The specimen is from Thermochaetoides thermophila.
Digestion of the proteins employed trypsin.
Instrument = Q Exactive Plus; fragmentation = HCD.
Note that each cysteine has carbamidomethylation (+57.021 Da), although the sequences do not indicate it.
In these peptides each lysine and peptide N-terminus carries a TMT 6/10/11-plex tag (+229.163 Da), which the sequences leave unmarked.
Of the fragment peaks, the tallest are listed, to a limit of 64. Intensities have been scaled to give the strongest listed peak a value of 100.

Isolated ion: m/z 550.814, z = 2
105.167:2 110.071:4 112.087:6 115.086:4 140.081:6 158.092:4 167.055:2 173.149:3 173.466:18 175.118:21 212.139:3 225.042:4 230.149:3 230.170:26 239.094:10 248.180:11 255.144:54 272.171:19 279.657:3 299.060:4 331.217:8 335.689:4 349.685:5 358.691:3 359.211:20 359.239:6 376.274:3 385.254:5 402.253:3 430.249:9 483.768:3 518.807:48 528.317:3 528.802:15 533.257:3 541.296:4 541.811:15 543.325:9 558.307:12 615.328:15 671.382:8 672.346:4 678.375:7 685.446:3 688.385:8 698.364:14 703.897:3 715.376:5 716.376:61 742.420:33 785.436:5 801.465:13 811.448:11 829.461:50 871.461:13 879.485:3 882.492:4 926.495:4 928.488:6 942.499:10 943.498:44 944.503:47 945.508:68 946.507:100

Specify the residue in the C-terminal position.
Arginine, written R.

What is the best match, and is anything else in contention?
{"EAQGTIPR": "99%"}

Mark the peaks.
imm(R-NH3)	112.09
y1-NH3	158.09
y1	175.12
intact tag	230.17
y2-NH3	255.14
y2	272.17
a1	331.22
b1	359.21
y3	385.25
a2	402.25
b2	430.25
p-H2O(2+)	541.81
y5	543.33
b3	558.31
b4	615.33
y6	671.38
a5	688.39
b5-H2O	698.36
b5	716.38
y7	742.42
a6	801.47
b6-H2O	811.45
b6	829.46

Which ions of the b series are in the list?
b1, b2, b3, b4, b5 and b6.

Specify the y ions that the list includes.
y1, y2, y3, y5, y6 and y7.

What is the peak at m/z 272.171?
The peak at m/z 272.171 is assigned to y2, which represents the last 2 residues (PR), charge 1+.

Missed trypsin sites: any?
Zero.